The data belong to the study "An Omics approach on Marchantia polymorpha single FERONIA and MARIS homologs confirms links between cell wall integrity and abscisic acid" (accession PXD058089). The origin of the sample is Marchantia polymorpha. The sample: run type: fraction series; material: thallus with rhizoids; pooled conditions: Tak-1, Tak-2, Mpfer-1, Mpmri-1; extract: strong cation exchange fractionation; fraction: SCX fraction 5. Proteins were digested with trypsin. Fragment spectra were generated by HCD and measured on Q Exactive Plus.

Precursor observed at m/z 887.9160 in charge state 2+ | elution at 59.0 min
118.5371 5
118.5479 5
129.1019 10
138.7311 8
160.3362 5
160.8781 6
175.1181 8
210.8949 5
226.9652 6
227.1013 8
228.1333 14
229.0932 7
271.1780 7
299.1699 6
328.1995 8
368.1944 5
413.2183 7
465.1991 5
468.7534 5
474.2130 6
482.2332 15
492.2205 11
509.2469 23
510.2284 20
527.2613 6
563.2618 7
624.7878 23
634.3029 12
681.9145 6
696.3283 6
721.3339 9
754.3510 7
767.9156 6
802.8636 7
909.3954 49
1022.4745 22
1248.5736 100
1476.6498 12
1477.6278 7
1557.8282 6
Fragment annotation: 129.10 y1-H2O | 227.10 int PE | 228.13 b3 | 229.09 int GGN | 271.18 a4 | 299.17 b4 | 413.22 b6 | 474.21 y4-H2O | 492.22 y4 | 509.25 b7-H2O | 510.23 b7-NH3 | 527.26 b7 | 563.26 y5 | 624.79 y12²⁺ | 634.30 y6 | 721.33 y7 | 802.86 y17²⁺ | 909.40 y9 | 1022.47 y10 | 1248.57 y12 | 1476.65 y15
Interpretation: GLGAGGNPEIGMSAAEESK
Reliability: 99%
Molecular formula: C72H119N21O29S
Mass error: -1.6 ppm
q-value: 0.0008